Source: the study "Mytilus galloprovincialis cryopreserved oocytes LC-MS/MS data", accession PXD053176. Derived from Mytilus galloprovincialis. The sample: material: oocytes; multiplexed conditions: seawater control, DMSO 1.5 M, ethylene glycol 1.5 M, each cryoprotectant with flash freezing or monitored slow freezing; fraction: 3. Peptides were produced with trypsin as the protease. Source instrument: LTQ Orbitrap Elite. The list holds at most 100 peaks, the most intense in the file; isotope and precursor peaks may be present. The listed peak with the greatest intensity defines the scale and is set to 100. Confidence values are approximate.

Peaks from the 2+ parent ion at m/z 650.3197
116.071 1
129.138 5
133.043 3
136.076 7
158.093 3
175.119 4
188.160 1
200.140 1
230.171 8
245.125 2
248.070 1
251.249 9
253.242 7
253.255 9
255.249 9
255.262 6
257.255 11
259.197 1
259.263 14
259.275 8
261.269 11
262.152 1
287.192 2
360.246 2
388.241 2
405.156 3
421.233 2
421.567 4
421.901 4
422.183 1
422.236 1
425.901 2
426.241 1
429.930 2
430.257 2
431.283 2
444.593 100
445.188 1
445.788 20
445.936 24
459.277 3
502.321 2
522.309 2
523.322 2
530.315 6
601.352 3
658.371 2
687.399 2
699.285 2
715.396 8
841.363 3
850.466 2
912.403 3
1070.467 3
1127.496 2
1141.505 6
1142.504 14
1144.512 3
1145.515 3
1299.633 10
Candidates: {"(+229.16)-GTAAAGGYC(+57.02)SR": "near certain, 99%"}
Formula: C50[13C]4H87N16[15N]O18S
Calculated mass: 1298.6240 Da
Backbone bonds with an ion: 10 of 10
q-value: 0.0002
Precursor neutral mass: 1298.625 Da
What each peak is:
175.119	y1
262.152	y2
422.183	y3
699.285	y6
841.363	y8
912.403	y9
287.192	b1
388.241	b2
459.277	b3
530.315	b4
601.352	b5
658.371	b6
715.396	b7
158.093	y1-17
245.125	y2-17
405.156	y3-17
259.197	a1
360.246	a2
431.283	a3
502.321	a4
687.399	a7
1299.633	parent
133.043	immonium C(cam)
136.076	immonium Y
230.171	cleaved tag
129.138	reporter